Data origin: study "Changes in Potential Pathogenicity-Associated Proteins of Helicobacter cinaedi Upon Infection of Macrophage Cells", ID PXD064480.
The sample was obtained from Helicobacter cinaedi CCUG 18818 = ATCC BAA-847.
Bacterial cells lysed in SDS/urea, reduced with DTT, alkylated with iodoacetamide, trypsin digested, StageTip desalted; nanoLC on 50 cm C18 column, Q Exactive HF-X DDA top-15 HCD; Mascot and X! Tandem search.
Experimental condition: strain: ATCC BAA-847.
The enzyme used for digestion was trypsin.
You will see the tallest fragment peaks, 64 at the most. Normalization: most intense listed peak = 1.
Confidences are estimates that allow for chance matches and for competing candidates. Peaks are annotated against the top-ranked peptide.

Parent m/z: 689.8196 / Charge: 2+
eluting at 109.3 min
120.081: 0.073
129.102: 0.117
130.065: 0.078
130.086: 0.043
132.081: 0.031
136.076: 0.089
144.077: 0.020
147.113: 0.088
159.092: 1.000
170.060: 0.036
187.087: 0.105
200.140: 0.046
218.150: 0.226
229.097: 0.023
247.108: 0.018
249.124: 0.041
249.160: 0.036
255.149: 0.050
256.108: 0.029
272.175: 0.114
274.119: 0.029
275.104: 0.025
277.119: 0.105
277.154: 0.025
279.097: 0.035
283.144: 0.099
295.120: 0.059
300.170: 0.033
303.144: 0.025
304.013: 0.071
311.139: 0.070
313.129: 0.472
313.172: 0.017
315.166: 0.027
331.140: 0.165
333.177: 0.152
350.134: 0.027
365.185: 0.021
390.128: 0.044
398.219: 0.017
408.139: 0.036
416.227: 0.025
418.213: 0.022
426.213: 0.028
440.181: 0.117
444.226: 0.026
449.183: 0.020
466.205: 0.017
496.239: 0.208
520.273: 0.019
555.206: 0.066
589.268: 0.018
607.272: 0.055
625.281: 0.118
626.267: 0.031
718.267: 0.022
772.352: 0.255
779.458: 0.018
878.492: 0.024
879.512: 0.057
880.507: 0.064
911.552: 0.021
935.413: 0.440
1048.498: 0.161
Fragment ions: 147.11 = y1, 218.15 = y2, 333.18 = y3, 496.24 = y4, 625.28 = y5, 772.35 = y6, 935.41 = y7, 1048.50 = y8, 331.14 = b3, 444.23 = b4, 129.10 = y1-H2O, 130.09 = y1-NH3, 200.14 = y2-H2O, 315.17 = y3-H2O, 607.27 = y5-H2O, 313.13 = b3-H2O, 426.21 = b4-H2O, 303.14 = a3, 416.23 = a4, 249.12 = FE-CO internal, 249.16 = LY-CO internal, 256.11 = SW-H2O internal, 272.18 = WL-CO internal, 274.12 = SW internal, 277.12 = FE internal, 277.15 = LY internal, 279.10 = YD internal, 283.14 = YF-CO internal, 300.17 = WL internal, 311.14 = YF internal, 350.13 = YDA internal, 390.13 = EYD-H2O internal, 408.14 = EYD internal, 440.18 = YFE internal, 555.21 = FEYD internal, 120.08 = imm. F, 136.08 = imm. Y, 159.09 = imm. W
Peptide: GSWLYFEYDAK 99%
PTMs: none
Precursor mass error: +0.4 ppm
Cleavages seen: 8 of 10
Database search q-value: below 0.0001
Organism: Helicobacter cinaedi
Order taken from the database: G1-W3